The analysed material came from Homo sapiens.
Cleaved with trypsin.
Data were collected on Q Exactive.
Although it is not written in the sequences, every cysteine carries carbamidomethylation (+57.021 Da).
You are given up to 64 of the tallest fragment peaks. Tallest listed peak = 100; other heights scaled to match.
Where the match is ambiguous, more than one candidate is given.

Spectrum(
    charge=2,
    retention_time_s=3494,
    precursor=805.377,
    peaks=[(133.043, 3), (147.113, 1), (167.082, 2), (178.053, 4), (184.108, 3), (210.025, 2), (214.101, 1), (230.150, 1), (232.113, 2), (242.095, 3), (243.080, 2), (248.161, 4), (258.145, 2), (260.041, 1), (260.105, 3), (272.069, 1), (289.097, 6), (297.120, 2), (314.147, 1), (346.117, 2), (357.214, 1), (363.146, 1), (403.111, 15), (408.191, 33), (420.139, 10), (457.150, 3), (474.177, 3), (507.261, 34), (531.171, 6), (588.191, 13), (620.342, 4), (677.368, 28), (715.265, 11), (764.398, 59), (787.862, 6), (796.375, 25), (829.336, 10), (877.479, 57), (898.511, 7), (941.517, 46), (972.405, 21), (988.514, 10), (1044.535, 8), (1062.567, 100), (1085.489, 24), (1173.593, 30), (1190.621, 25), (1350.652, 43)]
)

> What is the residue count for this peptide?
14 residues.

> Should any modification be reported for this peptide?
No, there is none to report.

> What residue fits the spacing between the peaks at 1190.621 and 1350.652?
Gap 160.031: cysteine (C) with carbamidomethylation, residue mass 160.031.

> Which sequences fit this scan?
QMCQGQLSGIVCTK (99%)

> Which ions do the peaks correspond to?
1062.567 is y10, 764.398 is y7, 877.479 is y8, 1350.652 is y12, 507.261 is y4, 408.191 is y3, 1173.593 is y11-NH3, 677.368 is y6, 796.375 is prec-H2O(2+), 1190.621 is y11, 1085.489 is b10-H2O, 972.405 is b9-H2O, 403.111 is b3-NH3, 588.191 is b5-NH3, 715.265 is b6-H2O, 829.336 is b7-NH3, 988.514 is y9-NH3, 420.139 is b3, 531.171 is b4-NH3, 289.097 is int CQ, 248.161 is y2, 620.342 is y5, 242.095 is b2-H2O, 260.105 is b2, 474.177 is int CQGQ, 133.043 is Imm-C(cam), 232.113 is a2, 346.117 is int CQG, 258.145 is int LSG, 243.080 is b2-NH3, 357.214 is int SGIV, 314.147 is int QGQ, 147.113 is y1, 230.150 is y2-H2O